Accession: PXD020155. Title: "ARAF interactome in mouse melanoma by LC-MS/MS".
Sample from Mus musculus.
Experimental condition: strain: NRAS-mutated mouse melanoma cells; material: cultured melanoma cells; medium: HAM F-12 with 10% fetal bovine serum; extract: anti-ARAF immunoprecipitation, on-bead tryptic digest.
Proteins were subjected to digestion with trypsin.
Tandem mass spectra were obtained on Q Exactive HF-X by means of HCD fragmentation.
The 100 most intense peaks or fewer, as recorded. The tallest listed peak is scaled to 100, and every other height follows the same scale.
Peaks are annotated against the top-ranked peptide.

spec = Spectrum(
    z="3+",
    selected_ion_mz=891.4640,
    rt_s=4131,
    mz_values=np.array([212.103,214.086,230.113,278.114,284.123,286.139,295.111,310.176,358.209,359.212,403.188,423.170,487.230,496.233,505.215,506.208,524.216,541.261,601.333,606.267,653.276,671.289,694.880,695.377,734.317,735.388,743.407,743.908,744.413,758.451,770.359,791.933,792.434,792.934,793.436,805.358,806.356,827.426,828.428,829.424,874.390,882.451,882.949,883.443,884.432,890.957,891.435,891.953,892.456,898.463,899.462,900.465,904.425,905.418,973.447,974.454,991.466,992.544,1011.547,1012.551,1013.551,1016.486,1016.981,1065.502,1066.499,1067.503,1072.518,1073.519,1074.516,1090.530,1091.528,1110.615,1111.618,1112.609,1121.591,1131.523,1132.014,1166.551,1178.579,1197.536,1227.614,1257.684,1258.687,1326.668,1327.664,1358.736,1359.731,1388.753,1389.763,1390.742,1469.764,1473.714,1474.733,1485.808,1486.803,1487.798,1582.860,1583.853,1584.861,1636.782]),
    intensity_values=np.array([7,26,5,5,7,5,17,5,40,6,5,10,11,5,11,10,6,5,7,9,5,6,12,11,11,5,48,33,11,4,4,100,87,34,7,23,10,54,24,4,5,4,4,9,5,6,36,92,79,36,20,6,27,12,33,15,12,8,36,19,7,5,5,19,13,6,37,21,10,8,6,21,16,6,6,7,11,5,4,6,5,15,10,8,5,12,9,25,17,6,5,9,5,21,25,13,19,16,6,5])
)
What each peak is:
y7	758.45
y9 +SF	992.54
y10 +E	1121.59
y13 +PGL	1388.75
y13^2	694.88
y14 +P	1485.81
y14^2	743.41
y15 +P	1582.86
y15^2	791.93
b4	505.22
b5 +T	606.27
b6 +Q	734.32
b7 +A	805.36
b7^2	403.19
b8 +V	904.43
b9 +S	991.47
b9^2	496.23
b10 +V	1090.53
b17^2	884.43
b9-H2O	973.45
b9-H2O^2	487.23
b10-H2O	1072.52
a2	212.10
internal QT	230.11
y13^2 13C	695.38
y14^2 13C	743.91
y14^2 13C2	744.41
y15^2 13C	792.43
y15^2 13C2	792.93
y15^2 13C3	793.44
b7 13C	806.36
b9-H2O 13C	974.45
b10-H2O 13C	1073.52
b10-H2O 13C2	1074.52
b10 13C	1091.53
y13 13C	1389.76
y14 13C	1486.80
y14 13C2	1487.80
y15 13C	1583.85
y15 13C2	1584.86
Putative IDs:
1. (pyro)-QQHQTQAVSVPPPGLESFSSLAKPR, very high
Modified residues: cyclisation to pyroglutamate on the N-terminus; Explained intensity: 48%; Cleavages seen: 13 of 24; Source protein: Ubiquitin-associated protein 2 (Ubap2, Q91VX2); Organism: Mus musculus; Order taken from the database: Q1-Q4, P13-L15, S19-R25
Likely co-fragmented peptide: FM(ox)QTFVLAPEGSVPNK, charge 2, m/z 890.95; its peaks: b2 295.11, y3 358.21, b3 423.17, b4 524.22, y6 601.33, b5 671.29, b6 770.36, y8 827.43, b7 883.44, y9 898.46, y10 1011.55, y11 1110.62, y12 1257.68, y13 1358.74